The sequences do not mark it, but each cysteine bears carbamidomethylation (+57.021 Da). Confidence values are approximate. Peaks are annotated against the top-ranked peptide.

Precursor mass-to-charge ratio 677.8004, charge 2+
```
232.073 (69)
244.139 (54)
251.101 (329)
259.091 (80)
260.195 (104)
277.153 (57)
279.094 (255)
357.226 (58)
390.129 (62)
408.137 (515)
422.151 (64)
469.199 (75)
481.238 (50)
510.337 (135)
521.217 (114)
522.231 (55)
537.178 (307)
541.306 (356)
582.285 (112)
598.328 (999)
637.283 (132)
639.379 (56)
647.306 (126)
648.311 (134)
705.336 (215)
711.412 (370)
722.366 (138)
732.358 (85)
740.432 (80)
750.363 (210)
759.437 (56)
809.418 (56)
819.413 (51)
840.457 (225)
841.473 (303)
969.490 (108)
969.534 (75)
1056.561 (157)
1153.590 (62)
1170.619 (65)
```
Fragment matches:
648.311,y5
705.336,y6 +G
279.094,b2 +DY
408.137,b3 +E
537.178,b4 +E
390.129,b3-H2O
251.101,a2
422.151,YEE internal
Peptide: DYEEIGP(+15.99)SICR (70%)
Neutral mass: 1353.586 Da

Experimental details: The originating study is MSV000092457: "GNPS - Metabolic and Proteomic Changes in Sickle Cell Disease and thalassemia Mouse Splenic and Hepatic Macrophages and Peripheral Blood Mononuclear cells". The sample material stems from Mus musculus. Sample details: material: spleen macrophages; health: beta-thalassemia; genotype: Hbbth3/+ (heterozygous beta1/beta2 globin deletion). The enzyme used for digestion was trypsin. For these measurements the instrument was timsTOF Pro 2.